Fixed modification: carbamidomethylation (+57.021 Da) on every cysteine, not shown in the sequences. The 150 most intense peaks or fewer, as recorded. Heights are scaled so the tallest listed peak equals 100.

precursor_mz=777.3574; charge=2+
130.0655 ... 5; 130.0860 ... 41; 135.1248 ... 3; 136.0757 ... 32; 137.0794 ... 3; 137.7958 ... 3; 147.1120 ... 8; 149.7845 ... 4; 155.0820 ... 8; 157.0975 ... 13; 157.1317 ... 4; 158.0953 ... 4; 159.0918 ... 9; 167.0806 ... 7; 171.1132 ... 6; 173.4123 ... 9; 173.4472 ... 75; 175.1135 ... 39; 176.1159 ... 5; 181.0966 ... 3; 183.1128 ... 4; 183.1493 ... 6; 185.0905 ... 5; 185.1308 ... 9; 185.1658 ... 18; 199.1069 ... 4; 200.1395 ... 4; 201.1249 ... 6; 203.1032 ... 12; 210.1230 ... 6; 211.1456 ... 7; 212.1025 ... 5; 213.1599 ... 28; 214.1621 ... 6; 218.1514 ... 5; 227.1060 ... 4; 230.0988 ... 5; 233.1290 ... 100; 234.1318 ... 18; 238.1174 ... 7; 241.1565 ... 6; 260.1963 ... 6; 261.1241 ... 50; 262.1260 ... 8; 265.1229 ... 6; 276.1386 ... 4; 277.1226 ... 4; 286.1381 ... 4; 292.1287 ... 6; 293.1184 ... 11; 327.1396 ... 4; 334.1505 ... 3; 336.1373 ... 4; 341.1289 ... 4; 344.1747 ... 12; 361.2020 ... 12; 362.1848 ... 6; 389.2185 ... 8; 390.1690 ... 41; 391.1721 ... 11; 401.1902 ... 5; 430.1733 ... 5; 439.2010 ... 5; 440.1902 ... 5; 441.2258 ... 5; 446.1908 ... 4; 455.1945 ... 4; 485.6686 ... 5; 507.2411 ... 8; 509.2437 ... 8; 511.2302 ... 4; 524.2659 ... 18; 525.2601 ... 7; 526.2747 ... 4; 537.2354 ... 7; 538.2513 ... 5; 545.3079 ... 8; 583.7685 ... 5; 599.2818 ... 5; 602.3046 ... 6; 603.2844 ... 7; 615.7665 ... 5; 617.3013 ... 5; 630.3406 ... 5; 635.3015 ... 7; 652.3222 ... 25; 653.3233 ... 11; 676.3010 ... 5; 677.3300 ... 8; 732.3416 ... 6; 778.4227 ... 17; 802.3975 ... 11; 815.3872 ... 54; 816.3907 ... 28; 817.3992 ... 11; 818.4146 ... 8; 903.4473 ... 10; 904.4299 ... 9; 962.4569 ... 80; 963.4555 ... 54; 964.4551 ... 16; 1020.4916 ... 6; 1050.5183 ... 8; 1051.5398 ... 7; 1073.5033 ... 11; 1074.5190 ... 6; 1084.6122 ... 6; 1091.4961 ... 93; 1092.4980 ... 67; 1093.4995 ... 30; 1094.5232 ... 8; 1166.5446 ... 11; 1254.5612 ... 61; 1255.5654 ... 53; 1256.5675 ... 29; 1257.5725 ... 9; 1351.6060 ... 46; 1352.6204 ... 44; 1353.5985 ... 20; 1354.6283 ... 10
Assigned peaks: y2 (361.2020), y3 (524.2659), y4 (652.3222), y5 (815.3872), y6 (962.4569), y7 (1091.4961), y8 (1254.5612), y9 (1351.6060), b2 (203.1032), y1-NH3 (158.0953), y2-NH3 (344.1747), y3-NH3 (507.2411), y4-NH3 (635.3015), b2-H2O (185.0905), int(PYE) (390.1690), int(FYQ) (439.2010), int(YQY) (455.1945), int(PYEF) (537.2354), immonium Y (136.0757), immonium W (159.0918), immonium Y isotope (137.0794), int(PYE) isotope (391.1721), y4 isotope (653.3233), y5 isotope (816.3907), y5 2nd isotope (817.3992), y6 isotope (963.4555), y6 2nd isotope (964.4551), y7 isotope (1092.4980), y7 2nd isotope (1093.4995), y8 isotope (1255.5654), y8 2nd isotope (1256.5675), y8 3rd isotope (1257.5725), y9 isotope (1352.6204)
Suggested sequence: TTPYEFYQYWR, probability 0.99
Monoisotopic mass: 1552.6987 Da
Mass error: +1.0 ppm
Share of listed intensity explained: 51%
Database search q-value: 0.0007
Protein match: Tyrosine--tRNA ligase (tyrS, Q8RH57)
Species: Fusobacterium nucleatum
Measured neutral mass: 1552.700 Da
Order not fixed by the main ion series: W10-R11

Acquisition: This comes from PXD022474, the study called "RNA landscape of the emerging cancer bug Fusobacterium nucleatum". The biological material was derived from Fusobacterium nucleatum subsp. nucleatum ATCC 23726. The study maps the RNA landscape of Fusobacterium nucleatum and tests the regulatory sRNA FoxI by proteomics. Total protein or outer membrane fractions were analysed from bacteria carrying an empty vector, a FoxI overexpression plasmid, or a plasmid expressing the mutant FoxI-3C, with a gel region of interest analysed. Sample details: strain: ATCC 23726. Digestion of the proteins employed trypsin. How were the spectra acquired? On Orbitrap Fusion, using HCD.